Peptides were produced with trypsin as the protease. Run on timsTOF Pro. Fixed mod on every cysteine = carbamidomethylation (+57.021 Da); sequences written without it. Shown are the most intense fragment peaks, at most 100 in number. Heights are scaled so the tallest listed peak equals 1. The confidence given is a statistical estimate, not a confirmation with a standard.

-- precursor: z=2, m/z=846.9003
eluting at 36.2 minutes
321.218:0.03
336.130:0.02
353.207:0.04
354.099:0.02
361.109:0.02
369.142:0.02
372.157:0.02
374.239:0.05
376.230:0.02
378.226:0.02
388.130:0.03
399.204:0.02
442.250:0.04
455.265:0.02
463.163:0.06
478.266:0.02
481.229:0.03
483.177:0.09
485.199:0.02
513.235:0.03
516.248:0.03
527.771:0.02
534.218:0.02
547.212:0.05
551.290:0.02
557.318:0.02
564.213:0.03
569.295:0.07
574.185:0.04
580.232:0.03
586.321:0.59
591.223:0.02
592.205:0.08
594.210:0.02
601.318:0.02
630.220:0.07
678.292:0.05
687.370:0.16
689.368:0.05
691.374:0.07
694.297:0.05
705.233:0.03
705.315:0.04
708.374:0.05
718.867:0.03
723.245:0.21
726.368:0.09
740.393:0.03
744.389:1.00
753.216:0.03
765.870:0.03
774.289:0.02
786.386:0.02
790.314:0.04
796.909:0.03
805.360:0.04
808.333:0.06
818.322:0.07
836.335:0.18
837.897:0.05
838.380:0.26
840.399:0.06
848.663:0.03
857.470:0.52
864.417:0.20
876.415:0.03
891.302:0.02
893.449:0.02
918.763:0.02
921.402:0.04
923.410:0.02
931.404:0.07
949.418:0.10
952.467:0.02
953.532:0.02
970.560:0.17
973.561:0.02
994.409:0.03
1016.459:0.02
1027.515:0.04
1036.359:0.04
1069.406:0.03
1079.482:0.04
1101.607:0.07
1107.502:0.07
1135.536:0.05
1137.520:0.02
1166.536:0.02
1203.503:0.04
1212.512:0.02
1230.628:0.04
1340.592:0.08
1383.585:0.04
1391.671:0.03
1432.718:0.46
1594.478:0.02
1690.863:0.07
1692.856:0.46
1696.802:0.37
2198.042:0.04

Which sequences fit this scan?
#1 SGSACEMLIGTPDNLK | 0.99

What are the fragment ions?
y3 374.239 | b5 463.163 | a6 564.213 | y5-17 569.295 | b6-18 574.185 | y5 586.321 | b6 592.205 | y6 687.370 | b7-18 705.233 | b7 723.245 | y7-18 726.368 | y7 744.389 | y14-18^2 765.870 | a8 808.333 | b8-18 818.322 | b8 836.335 | precursor-18^2 837.897 | precursor-17^2 838.380 | y8 857.470 | b9-18 931.404 | b9 949.418 | y9-17 953.532 | y9 970.560 | a11 1079.482 | y10 1101.607 | b11 1107.502 | y11 1230.628

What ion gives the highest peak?
The signal at m/z 744.389 corresponds to y7, namely the last 7 residues (GTPDNLK), charge 1+.

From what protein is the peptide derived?
Uncharacterized protein (Fjoh_0657, A5FM81), residues 58 to 73.